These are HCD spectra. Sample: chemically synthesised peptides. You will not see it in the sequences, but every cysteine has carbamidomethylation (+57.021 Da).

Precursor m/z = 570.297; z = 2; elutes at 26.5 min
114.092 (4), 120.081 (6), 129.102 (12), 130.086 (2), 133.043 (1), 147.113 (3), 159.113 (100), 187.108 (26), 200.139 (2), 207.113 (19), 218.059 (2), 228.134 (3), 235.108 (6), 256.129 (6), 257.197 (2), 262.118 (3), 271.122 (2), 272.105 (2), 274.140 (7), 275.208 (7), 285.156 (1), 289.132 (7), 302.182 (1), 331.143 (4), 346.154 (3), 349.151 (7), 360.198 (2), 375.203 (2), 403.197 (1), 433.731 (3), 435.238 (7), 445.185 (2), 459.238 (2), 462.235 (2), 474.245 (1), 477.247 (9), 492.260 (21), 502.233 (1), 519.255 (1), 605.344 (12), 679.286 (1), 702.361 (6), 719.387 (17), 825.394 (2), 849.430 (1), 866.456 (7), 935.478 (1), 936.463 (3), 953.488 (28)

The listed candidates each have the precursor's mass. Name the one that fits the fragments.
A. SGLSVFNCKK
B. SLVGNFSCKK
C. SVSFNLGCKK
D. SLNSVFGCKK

Option C. b and y ions with a match: 3 for A, 3 for B, 13 for C and 4 for D.

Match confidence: confident
Peaks accounted for:
120.081 Imm-F
129.102 y1-H2O
130.086 y1-NH3
133.043 Imm-C(cam)
147.113 y1
159.113 a2
187.108 b2
200.139 internal NL-CO
207.113 internal SF-CO
218.059 internal GC
228.134 internal NL
235.108 internal SF
256.129 b3-H2O
257.197 y2-H2O
262.118 internal FN
274.140 b3
275.208 y2
285.156 internal NLG
289.132 internal CK
331.143 internal LGC
346.154 internal GCK
349.151 internal SFN
360.198 y6^2+
375.203 internal FNL
403.197 b4-H2O
433.731 y7^2+
435.238 y3
445.185 internal NLGC
459.238 internal LGCK
462.235 internal SFNL
477.247 y8^2+
492.260 y4
605.344 y5
702.361 y6-NH3
719.387 y6
849.430 y7-NH3
866.456 y7
935.478 y8-H2O
936.463 y8-NH3
953.488 y8